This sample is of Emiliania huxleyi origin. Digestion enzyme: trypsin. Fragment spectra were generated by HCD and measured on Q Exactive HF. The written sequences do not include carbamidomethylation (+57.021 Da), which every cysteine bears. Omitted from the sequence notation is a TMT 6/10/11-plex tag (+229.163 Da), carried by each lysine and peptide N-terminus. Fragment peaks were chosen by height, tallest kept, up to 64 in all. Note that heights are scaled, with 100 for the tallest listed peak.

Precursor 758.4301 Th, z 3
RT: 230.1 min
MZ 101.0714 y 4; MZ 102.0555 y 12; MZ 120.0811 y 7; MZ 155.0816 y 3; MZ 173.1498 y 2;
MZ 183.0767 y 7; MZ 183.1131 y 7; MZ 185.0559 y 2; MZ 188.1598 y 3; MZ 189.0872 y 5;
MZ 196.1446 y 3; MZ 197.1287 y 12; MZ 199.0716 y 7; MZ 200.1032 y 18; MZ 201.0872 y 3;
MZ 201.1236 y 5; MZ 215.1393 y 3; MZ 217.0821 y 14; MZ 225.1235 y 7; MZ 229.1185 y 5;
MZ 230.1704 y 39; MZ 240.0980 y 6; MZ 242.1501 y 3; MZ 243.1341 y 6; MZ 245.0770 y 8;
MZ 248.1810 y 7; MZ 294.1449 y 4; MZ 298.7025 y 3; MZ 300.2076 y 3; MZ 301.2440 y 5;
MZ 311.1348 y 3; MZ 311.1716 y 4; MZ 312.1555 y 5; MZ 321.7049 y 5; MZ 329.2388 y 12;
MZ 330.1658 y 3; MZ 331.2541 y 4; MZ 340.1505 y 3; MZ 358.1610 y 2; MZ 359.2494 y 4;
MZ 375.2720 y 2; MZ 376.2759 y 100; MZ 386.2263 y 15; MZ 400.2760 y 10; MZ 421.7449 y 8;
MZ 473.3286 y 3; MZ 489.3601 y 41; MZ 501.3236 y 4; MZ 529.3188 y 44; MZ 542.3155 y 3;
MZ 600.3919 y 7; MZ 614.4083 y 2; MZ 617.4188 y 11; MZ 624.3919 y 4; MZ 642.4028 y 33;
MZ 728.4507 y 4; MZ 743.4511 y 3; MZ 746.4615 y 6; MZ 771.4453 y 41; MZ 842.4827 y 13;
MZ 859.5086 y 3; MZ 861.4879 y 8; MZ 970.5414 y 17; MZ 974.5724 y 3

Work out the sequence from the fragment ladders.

The neutral mass of the precursor (m/z 758.4301, 3+) is 2272.268 Da.

The y ions, taken from the C-terminus, build up from water plus a proton (19.018):
y1 376.2759: +357.2581 = K(+229.16)
y2 489.3601: +113.0842 = L/I
y3 617.4188: +128.0587 = Q
y4 746.4615: +129.0427 = E
y5 861.4879: +115.0264 = D
y6 974.5724: +113.0845 = L/I
Mass difference, last y ion to MH+: 1298.70 = a gap of unknown composition

b ions, from the N-terminus, starting at a proton (1.007):
b1 329.2388: +328.2315 = V with the terminal +229.16
b2 400.2760: +71.0372 = A
b3 529.3188: +129.0428 = E
b4 642.4028: +113.0840 = L/I
b5 771.4453: +129.0425 = E
b6 842.4827: +71.0374 = A
b7 970.5414: +128.0587 = Q

The complement of y 974.5724 lies 329.17 from b 970.5414: a gap of unknown composition

Result: VAELEAQ[329.17]LDEQLK, incomplete where a mass is shown. Mass does not tell L from I, so L stands for either.

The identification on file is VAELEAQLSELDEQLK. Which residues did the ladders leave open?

The gap of 329.17 is LSE, calculated 329.159.
The peptide's calculated mass is 2272.257 Da.

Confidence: very strong
Peak annotations:
376.28  y1
489.36  y2
617.42  y3
746.46  y4
861.49  y5
974.57  y6
329.24  b1
400.28  b2
529.32  b3
642.40  b4
771.45  b5
842.48  b6
970.54  b7
359.25  y1-NH3
600.39  y3-NH3
728.45  y4-H2O
624.39  b4-H2O
301.24  a1
501.32  a3
614.41  a4
743.45  a5
183.08  AE-H2O internal
183.11  LS-H2O internal
189.09  SE-CO internal
199.07  SE-H2O internal
200.10  AQ internal
201.09  AE internal
201.12  LS internal
215.14  EL-CO internal
217.08  SE internal
225.12  EL-H2O internal
229.12  LD internal
242.15  QL internal
243.13  EL internal
245.08  DE internal
312.16  LSE-H2O internal
330.17  LSE internal
340.15  ELD-H2O internal
358.16  ELD internal
101.07  Q immonium
102.06  E immonium
230.17  whole tag